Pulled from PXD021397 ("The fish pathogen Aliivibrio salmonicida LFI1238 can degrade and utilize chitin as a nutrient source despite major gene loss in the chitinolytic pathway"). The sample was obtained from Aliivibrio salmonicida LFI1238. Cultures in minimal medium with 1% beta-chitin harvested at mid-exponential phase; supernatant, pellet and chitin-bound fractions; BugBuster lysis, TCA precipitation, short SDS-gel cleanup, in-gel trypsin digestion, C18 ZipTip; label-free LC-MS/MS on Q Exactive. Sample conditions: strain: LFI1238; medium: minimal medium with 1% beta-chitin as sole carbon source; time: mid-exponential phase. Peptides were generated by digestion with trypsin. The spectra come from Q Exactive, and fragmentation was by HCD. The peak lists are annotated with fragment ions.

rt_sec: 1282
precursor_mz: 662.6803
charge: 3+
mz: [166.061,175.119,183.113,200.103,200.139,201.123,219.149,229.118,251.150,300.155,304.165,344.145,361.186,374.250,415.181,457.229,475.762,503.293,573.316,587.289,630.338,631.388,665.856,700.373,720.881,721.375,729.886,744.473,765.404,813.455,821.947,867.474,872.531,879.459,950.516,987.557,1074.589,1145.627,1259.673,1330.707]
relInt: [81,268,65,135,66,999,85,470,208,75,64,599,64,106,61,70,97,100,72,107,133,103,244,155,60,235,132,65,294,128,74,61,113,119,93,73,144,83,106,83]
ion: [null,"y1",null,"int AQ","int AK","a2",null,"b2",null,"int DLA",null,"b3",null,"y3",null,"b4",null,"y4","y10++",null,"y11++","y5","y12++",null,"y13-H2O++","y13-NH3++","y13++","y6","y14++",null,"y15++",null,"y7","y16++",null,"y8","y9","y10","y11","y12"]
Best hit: DLDLAQANASDQLKEAKR (99%)
Formula: C82H140N26O31
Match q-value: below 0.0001
From protein: ATP synthase subunit b (atpF, B6EHU1)
Species: Aliivibrio salmonicida
Observed mass: 1985.019 Da
Order not fixed by the main ion series: D1-L2, A16-K17
Probable second peptide in the scan: GVFAHLLHTSSR, 2+, precursor 662.86. Ions: 304.165: b3, 587.289: y5, 700.373: y6, 813.455: y7, 950.516: y8